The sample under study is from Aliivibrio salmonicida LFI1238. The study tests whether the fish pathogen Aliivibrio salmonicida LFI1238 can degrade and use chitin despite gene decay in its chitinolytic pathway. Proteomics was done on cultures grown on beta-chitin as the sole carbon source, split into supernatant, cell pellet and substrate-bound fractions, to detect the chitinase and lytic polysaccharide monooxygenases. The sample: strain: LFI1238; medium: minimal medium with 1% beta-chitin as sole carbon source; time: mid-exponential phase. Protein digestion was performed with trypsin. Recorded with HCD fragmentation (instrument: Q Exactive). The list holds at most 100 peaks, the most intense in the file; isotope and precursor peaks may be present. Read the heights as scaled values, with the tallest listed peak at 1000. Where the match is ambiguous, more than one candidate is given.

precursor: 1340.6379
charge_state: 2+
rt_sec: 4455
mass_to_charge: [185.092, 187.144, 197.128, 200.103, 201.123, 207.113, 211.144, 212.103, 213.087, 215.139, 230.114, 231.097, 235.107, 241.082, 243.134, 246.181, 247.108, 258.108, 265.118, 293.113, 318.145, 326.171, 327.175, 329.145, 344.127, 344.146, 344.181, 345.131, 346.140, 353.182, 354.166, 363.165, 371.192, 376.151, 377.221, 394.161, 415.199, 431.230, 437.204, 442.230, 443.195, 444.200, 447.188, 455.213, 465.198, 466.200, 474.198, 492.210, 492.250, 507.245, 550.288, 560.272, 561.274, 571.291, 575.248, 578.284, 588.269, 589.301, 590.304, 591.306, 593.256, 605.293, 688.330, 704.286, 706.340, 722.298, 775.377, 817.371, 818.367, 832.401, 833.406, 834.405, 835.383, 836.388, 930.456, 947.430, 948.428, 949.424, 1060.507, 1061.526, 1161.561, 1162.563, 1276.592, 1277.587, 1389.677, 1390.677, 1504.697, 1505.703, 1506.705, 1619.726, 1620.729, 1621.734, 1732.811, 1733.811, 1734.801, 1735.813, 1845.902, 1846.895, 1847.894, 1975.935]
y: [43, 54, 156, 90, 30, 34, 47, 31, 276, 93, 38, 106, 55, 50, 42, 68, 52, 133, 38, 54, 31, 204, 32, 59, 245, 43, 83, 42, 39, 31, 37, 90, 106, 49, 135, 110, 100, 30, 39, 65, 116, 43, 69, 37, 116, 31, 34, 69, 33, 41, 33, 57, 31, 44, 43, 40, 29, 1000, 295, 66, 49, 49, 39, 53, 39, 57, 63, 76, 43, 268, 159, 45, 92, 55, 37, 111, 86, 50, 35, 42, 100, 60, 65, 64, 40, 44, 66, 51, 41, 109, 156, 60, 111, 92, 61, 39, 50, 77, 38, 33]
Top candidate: ITEYAQELLDDLDTLDGWPDMVK (99%)
PTMs: none
Theoretical neutral mass: 2679.2626 Da
Order not fixed by the main ion series: I1-T2, V22-K23
Peak identities:
internal PD-CO: 185.092
a2: 187.144
b2-H2O: 197.128
internal AQ: 200.103
internal YA-CO: 207.113
internal PD: 213.087
b2: 215.139
internal QE-CO: 230.114
internal TE: 231.097
internal YA: 235.107
internal EL: 243.134
y2: 246.181
internal QE: 258.108
internal EY-CO: 265.118
internal EY: 293.113
b3-H2O: 326.171
b3-H2O isotope: 327.175
internal AQE: 329.145
internal PDM: 344.127
internal LDD: 344.146
b3: 344.181
internal PDM isotope: 345.131
internal DMV: 346.140
internal QEL-H2O: 353.182
internal YAQ: 363.165
internal QEL: 371.192
internal TEY-H2O: 376.151
y3: 377.221
internal TEY: 394.161
internal AQEL: 442.230
internal PDMV: 443.195
internal PDMV isotope: 444.200
internal TEYA: 465.198
internal TEYA isotope: 466.200
internal EYAQ: 492.210
y4: 492.250
b4: 507.245
a5: 550.288
b5-H2O: 560.272
b5-H2O isotope: 561.274
y5-H2O: 571.291
b5: 578.284
y5: 589.301
y5 isotope: 590.304
y5 2nd isotope: 591.306
b6-H2O: 688.330
b6: 706.340
y6: 775.377
b7-H2O: 817.371
b7-H2O isotope: 818.367
y7: 832.401
y7 isotope: 833.406
y7 2nd isotope: 834.405
b7: 835.383
b7 isotope: 836.388
b8-H2O: 930.456
y8: 947.430
y8 isotope: 948.428
y8 2nd isotope: 949.424
y9: 1060.507
y10: 1161.561
y10 isotope: 1162.563
y11: 1276.592
y11 isotope: 1277.587
y12: 1389.677
y12 isotope: 1390.677
y13: 1504.697
y13 isotope: 1505.703
y13 2nd isotope: 1506.705
y14: 1619.726
y14 isotope: 1620.729
y14 2nd isotope: 1621.734
y15: 1732.811
y15 isotope: 1733.811
y15 2nd isotope: 1734.801
y15 3rd isotope: 1735.813
y16: 1845.902
y16 isotope: 1846.895
y16 2nd isotope: 1847.894